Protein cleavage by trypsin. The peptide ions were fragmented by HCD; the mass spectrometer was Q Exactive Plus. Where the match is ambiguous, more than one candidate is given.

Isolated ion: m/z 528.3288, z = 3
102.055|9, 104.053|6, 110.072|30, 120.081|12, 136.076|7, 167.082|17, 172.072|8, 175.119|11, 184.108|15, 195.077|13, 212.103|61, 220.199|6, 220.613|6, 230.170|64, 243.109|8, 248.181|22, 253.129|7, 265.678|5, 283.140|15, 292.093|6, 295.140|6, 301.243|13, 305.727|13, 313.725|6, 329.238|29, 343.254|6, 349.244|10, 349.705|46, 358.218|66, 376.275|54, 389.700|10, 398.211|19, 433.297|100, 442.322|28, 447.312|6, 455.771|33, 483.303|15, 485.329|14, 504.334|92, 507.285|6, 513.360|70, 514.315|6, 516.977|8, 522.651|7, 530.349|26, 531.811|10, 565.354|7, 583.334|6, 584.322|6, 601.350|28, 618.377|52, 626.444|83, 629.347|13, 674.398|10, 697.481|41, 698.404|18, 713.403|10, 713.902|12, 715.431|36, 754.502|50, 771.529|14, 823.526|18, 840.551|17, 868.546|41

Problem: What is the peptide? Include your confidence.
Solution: [TMT6plex]-VIALAGNPNAGK[TMT6plex], 99%

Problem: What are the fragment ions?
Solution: 376.275 [y1], 433.297 [y2], 504.334 [y3], 618.377 [y4], 715.431 [y5], 358.218 [y5^2+], 329.238 [b1], 442.322 [b2], 513.360 [b3], 626.444 [b4], 697.481 [b5], 754.502 [b6], 868.546 [b7], 601.350 [y4-17], 698.404 [y5-17], 349.705 [y5-17^2+], 301.243 [a1], 840.551 [a7], 522.651 [precursor-17^3+], 172.072 [GN internal], 184.108 [NP-28 internal], 212.103 [NP internal], 243.109 [AGN internal], 283.140 [PNA internal], 230.170 [tag ion]

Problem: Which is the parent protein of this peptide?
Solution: Ferrous iron transport protein B (feoB, A0ABX6NGD5), residues 6 to 17.

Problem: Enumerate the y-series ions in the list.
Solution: y1, y2, y3, y4 and y5.